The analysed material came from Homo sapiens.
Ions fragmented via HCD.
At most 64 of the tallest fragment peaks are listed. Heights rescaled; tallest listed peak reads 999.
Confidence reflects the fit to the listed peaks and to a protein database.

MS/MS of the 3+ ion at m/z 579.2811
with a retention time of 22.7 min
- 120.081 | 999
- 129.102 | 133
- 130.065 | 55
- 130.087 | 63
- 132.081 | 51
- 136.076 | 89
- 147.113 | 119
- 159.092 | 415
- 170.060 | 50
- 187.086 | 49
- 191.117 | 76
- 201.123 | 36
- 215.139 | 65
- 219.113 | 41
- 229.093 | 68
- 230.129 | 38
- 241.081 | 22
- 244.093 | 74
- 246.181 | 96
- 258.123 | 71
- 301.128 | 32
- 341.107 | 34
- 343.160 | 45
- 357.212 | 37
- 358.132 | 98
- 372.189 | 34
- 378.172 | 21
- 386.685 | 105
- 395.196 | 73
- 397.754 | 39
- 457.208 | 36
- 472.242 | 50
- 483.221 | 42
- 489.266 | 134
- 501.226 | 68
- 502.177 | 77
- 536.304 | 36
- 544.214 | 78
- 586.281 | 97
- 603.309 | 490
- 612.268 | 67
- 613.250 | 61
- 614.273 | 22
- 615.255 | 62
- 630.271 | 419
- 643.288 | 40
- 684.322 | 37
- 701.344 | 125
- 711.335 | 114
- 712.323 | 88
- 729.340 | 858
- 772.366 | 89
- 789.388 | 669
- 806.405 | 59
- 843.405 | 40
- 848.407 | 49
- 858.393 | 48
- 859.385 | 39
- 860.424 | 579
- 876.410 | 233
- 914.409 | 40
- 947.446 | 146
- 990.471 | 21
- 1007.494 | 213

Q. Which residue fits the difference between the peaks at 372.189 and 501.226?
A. gap=129.037; residue=glutamate (E); residue mass=129.043

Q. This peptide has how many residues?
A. The peptide is 14 residues long.

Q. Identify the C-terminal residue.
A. Lysine, i.e. K.

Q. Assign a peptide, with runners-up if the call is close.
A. KNEEEVFAWNNEVK
Reliability: 99%

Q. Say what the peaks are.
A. 120.081 immonium F, 129.102 y1-H2O, 130.087 y1-NH3, 147.113 y1, 159.092 immonium W, 191.117 internal FA-CO, 219.113 internal FA, 229.093 internal NN, 230.129 internal AW-CO, 244.093 internal NE, 246.181 y2, 258.123 internal AW, 301.128 internal WN, 343.160 internal NEV, 357.212 y3-H2O, 358.132 internal NNE, 372.189 b3, 386.685 y6-NH3++, 395.196 y6++, 472.242 y4-NH3, 483.221 b4-H2O, 489.266 y4, 501.226 b4, 502.177 internal NEEE, 544.214 internal WNNE, 586.281 y5-NH3, 603.309 y5, 613.250 b5-NH3, 630.271 b5, 701.344 a6, 711.335 b6-H2O, 729.340 b6, 772.366 y6-NH3, 789.388 y6, 843.405 y7-NH3, 858.393 b7-H2O, 859.385 b7-NH3, 860.424 y7, 876.410 b7, 947.446 b8, 990.471 y8-NH3, 1007.494 y8

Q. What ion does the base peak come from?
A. The peak at m/z 120.081 is the ion immonium F, which here means the immonium ion of phenylalanine.